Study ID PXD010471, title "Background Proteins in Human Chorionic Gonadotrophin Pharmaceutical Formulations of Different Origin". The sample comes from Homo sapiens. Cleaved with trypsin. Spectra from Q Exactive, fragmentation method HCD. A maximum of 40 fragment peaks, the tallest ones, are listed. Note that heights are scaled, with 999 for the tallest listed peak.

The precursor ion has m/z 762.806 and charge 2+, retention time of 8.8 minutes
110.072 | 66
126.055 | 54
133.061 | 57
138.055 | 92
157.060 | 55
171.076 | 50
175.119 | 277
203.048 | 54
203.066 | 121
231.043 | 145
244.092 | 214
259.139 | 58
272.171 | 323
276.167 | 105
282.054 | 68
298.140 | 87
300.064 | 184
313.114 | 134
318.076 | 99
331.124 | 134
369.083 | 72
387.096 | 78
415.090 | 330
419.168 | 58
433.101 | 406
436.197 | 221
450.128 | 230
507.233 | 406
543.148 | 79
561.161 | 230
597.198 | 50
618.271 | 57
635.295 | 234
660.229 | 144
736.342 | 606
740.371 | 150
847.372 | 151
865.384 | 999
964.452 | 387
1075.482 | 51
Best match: C[+39.9949]SSDQVETQAC[+57.0215]TR - 75%
Precursor neutral mass: 1523.597 Da
Assigned peaks:
  175.119 y1
  203.048 a2
  203.066 internal SD
  231.043 b2
  244.092 internal DQ
  259.139 y2-NH3
  276.167 y2
  300.064 b3-H2O
  313.114 internal SDQ-H2O
  318.076 b3
  331.124 internal SDQ
  415.090 b4-H2O
  419.168 y3-NH3
  433.101 b4
  436.197 y3
  507.233 y4
  543.148 b5-H2O
  561.161 b5
  618.271 y5-NH3
  635.295 y5
  660.229 b6
  736.342 y6
  847.372 y7-H2O
  865.384 y7
  964.452 y8
  1075.482 y9-NH3